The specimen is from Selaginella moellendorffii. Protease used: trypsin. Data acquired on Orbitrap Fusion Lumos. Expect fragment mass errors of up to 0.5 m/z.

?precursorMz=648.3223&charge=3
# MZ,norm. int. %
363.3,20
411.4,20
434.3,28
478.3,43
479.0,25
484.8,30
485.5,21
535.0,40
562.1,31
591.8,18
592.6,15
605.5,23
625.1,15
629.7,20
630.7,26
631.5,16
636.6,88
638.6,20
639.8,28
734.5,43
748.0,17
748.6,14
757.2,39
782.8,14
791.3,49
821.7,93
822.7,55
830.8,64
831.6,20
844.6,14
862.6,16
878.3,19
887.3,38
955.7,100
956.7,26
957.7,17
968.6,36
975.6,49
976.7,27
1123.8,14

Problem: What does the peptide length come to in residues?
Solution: Number of residues: 18.

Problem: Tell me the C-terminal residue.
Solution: The residue is arginine (R).

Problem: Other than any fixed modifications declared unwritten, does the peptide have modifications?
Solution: No reportable modification.

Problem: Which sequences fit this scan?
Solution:
1. GLLFSDQTLFSGDQASTR 0.99

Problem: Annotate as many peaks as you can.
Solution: 363.3 y3 | 434.3 y4 | 734.5 y7 | 821.7 y8 | 411.4 y8²⁺ | 968.6 y9 | 484.8 y9²⁺ | 591.8 y11²⁺ | 757.2 y14²⁺ | 830.8 y15²⁺ | 887.3 y16²⁺ | 862.6 b8 | 975.6 b9 | 562.1 b10²⁺ | 791.3 b15²⁺ | 748.0 y14-H2O²⁺ | 878.3 y16-H2O²⁺ | 844.6 b8-H2O | 625.1 b12-H2O²⁺ | 605.5 b11²⁺ or a6 | 822.7 y8 13C | 976.7 b9 13C